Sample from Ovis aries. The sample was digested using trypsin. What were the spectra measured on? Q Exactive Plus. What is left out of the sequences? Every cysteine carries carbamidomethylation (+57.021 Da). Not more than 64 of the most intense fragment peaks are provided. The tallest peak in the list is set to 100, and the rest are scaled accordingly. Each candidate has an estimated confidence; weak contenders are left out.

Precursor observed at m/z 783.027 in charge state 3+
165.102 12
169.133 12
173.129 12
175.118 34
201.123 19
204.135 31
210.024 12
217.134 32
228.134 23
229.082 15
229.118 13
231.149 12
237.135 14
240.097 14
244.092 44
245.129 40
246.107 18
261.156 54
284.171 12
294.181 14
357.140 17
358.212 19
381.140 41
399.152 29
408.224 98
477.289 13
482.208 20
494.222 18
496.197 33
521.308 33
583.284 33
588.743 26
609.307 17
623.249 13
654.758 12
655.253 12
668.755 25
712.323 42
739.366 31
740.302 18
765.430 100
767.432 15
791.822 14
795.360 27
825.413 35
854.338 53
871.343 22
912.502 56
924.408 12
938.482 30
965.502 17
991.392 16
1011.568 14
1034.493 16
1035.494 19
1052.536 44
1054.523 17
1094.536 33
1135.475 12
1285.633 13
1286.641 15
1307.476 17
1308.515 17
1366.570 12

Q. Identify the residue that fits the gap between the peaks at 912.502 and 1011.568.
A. The gap comes to 99.066. The residue that fits is valine (V), residue mass 99.068.

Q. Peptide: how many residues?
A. 20 residues long.

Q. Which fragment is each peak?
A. 204.135 -> y(2) +GK | 261.156 -> y(3) +G | 408.224 -> y(4) +F | 521.308 -> y(5) +I | 765.430 -> y(7) +PF | 912.502 -> y(8) +F | 1011.568 -> y(9) +V | 1285.633 -> y(11) +NC | 854.338 -> b(7) | 991.392 -> b(8) +H | 496.197 -> b(8)^2+ | 588.743 -> b(10)^2+ +AN | 668.755 -> b(11)^2+ +C | 791.822 -> b(13)^2+ +VF | 358.212 -> internal PFI | 1286.641 -> y(11) M+1

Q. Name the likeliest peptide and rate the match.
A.
1. KFCSESDHANCVFPFIFGGK - 99%

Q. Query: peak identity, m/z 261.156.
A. That peak, m/z 261.156, is y(3): the last 3 residues (GGK), charge 1+.

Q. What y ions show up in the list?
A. y2, y3, y4, y5, y7, y8, y9 and y11.

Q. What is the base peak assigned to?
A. The ion y(7) accounts for m/z 765.430: the last 7 residues (PFIFGGK), charge 1+.

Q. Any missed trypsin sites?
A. Yes, 1; the enzyme did not cut after K1.